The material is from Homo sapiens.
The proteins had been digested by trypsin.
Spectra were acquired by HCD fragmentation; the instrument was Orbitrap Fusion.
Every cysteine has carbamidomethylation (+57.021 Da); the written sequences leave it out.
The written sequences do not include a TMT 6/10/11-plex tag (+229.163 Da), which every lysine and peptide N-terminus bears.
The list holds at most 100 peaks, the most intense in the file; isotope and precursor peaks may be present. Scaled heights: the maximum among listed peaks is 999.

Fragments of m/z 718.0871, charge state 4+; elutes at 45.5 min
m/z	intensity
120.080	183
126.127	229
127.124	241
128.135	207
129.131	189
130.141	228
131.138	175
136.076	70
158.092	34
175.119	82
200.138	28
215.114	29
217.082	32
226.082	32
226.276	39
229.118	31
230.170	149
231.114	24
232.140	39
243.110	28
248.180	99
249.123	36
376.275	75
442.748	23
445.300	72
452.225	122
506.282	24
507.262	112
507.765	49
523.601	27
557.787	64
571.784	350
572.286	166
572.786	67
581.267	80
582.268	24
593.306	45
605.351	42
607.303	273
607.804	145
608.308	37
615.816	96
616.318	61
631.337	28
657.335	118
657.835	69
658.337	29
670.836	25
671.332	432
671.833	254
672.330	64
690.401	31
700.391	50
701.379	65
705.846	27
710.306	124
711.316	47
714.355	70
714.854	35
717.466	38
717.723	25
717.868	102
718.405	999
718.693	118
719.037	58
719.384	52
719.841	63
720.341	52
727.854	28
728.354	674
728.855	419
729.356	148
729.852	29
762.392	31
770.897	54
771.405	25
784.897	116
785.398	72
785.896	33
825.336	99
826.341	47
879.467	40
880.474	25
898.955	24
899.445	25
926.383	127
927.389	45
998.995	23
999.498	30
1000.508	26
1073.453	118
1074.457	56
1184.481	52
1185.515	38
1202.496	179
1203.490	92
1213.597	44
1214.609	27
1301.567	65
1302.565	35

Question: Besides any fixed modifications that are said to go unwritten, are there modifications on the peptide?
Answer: No.

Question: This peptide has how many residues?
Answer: Peptide length = 23 residues.

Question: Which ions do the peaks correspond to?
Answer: y1 175.119; y2 232.140; y4 452.225; y5 581.267; y6 710.306; y7 825.336; y8 926.383; y9 1073.453; y10 1202.496; y11 1301.567; b4 700.391; b7 2+ 507.262; b8 2+ 571.784; b9 1213.597; b9 2+ 607.303; b10 2+ 671.332; b11 2+ 728.354; b12 2+ 784.897; b14 2+ 898.955; y1-NH3 158.092; y2-NH3 215.114; y10-H2O 1184.481; b11-NH3 2+ 719.841; SE internal 217.082; VE internal 229.118; FT-H2O internal 231.114; QN internal 243.110; FT internal 249.123; Imm-F 120.080; Imm-Y 136.076; tag ion 230.170; reporter ion 126.127; reporter ion 127.124; reporter ion 128.135; reporter ion 129.131; reporter ion 130.141; reporter ion 131.138; b7 2+ isotope 507.765; b8 2+ isotope 572.286; b8 2+ 2nd isotope 572.786; y5 isotope 582.268; b9 2+ isotope 607.804; b9 2+ 2nd isotope 608.308; b10 2+ isotope 671.833; b10 2+ 2nd isotope 672.330; y6 isotope 711.316; b11-NH3 2+ isotope 720.341; b11 2+ isotope 728.855; b11 2+ 2nd isotope 729.356; b11 2+ 3rd isotope 729.852; b12 2+ isotope 785.398; b12 2+ 2nd isotope 785.896; y7 isotope 826.341; y8 isotope 927.389; y9 isotope 1074.457; y10 isotope 1203.490; b9 isotope 1214.609; y11 isotope 1302.565

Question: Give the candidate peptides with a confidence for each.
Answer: ARENPSEEAQNLVEFTDEEGYGR (confidence 0.99)

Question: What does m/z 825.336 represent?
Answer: That's y7 at m/z 825.336, in other words the last 7 residues (DEEGYGR), charge 1+.

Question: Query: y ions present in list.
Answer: y1, y2, y4, y5, y6, y7, y8, y9, y10 and y11.

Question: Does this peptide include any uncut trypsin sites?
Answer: 1, located after R2.

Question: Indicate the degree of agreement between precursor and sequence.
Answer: By calculation the m/z is 718.0914, which means an error of -6.0 ppm.